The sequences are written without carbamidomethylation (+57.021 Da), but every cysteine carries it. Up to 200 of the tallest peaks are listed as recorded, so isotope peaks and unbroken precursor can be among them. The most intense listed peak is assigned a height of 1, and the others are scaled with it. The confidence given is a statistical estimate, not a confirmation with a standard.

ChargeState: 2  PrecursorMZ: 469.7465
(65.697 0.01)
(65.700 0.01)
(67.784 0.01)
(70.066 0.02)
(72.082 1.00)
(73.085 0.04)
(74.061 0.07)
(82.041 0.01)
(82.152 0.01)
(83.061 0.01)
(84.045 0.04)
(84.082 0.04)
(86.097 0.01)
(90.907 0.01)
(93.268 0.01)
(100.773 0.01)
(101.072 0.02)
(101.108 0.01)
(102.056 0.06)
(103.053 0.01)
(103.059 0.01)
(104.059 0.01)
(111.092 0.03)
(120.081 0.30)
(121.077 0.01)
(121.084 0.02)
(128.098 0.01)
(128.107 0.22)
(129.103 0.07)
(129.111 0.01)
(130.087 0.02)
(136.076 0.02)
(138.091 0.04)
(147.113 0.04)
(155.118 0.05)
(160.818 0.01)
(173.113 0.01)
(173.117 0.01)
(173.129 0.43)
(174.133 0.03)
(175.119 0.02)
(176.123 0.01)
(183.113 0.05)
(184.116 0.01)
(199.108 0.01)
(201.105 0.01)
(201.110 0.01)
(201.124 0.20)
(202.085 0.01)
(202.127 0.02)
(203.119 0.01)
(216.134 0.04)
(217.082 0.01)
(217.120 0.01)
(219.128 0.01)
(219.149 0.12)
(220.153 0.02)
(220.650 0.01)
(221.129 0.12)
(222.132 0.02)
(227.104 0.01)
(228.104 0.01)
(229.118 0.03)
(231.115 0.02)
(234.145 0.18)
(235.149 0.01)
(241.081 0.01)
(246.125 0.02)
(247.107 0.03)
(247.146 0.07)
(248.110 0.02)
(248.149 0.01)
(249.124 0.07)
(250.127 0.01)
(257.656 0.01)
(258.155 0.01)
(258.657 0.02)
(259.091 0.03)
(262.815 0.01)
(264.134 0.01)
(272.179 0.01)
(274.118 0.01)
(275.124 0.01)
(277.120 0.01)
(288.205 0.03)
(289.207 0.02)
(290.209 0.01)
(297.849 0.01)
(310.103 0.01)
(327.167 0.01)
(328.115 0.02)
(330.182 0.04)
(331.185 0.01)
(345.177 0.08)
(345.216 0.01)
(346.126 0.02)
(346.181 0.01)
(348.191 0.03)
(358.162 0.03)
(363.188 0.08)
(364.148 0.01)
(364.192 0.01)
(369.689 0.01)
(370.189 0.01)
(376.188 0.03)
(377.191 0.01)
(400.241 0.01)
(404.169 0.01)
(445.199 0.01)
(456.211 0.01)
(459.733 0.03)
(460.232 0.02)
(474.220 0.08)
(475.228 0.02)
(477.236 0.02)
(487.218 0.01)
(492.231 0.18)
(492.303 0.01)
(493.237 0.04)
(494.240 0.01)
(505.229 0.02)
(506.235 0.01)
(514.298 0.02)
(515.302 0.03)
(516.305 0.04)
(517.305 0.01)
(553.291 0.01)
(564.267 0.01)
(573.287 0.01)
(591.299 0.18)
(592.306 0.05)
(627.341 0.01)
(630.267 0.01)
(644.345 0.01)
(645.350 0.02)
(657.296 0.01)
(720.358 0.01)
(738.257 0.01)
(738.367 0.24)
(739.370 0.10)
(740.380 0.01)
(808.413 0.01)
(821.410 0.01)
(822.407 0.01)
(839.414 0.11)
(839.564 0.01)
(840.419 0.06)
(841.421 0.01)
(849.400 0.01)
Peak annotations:
* 147.113 = y1 +K
* 234.145 = y2 +S
* 363.188 = y3 +E
* 492.231 = y4 +E
* 591.299 = y5 +V
* 738.367 = y6 +F
* 369.689 = y6 2+
* 839.414 = y7 +T
* 201.124 = b2 +VT
* 348.191 = b3 +F
* 129.103 = y1-H2O
* 130.087 = y1-NH3
* 216.134 = y2-H2O
* 217.120 = y2-NH3
* 345.177 = y3-H2O
* 474.220 = y4-H2O
* 573.287 = y5-H2O
* 720.358 = y6-H2O
* 821.410 = y7-H2O
* 183.113 = b2-H2O
* 330.182 = b3-H2O
* 173.129 = a2
* 217.082 = internal ES
* 219.149 = internal FV-CO
* 221.129 = internal TF-CO
* 229.118 = internal VE
* 231.115 = internal TF-H2O
* 241.081 = internal EE-H2O
* 247.146 = internal FV
* 249.124 = internal TF
* 259.091 = internal EE
* 328.115 = internal EES-H2O
* 346.126 = internal EES
* 358.162 = internal VEE
* 376.188 = internal FVE
* 477.236 = internal TFVE
* 505.229 = internal FVEE
* 72.082 = Imm-V
* 74.061 = Imm-T
* 84.045 = Imm-E-H2O
* 84.082 = Imm-K-NH3
* 101.108 = Imm-K
* 102.056 = Imm-E
* 120.081 = Imm-F
* 73.085 = Imm-V isotope
* 103.059 = Imm-E isotope
* 121.084 = Imm-F isotope
* 174.133 = a2 isotope
* 184.116 = b2-H2O isotope
* 202.127 = b2 isotope
* 220.153 = internal FV-CO isotope
* 222.132 = internal TF-CO isotope
* 235.149 = y2 isotope
* 248.149 = internal FV isotope
* 250.127 = internal TF isotope
* 331.185 = b3-H2O isotope
* 346.181 = y3-H2O isotope
* 364.192 = y3 isotope
* 370.189 = y6 2+ isotope
* 377.191 = internal FVE isotope
* 475.228 = y4-H2O isotope
* 493.237 = y4 isotope
* 494.240 = y4 2nd isotope
* 506.235 = internal FVEE isotope
* 592.306 = y5 isotope
* 739.370 = y6 isotope
* 740.380 = y6 2nd isotope
* 822.407 = y7-H2O isotope
* 840.419 = y7 isotope
* 841.421 = y7 2nd isotope
Suggested sequence: VTFVEESK
Confidence: 0.99
Molecular formula: C42H67N9O15
Monoisotopic mass: 937.4757 Da
Error: +3.0 ppm
Cleavages seen: 7 of 7
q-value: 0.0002
Residues whose order the peaks leave open: none

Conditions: Digestion: trypsin. Fragmentation type: HCD.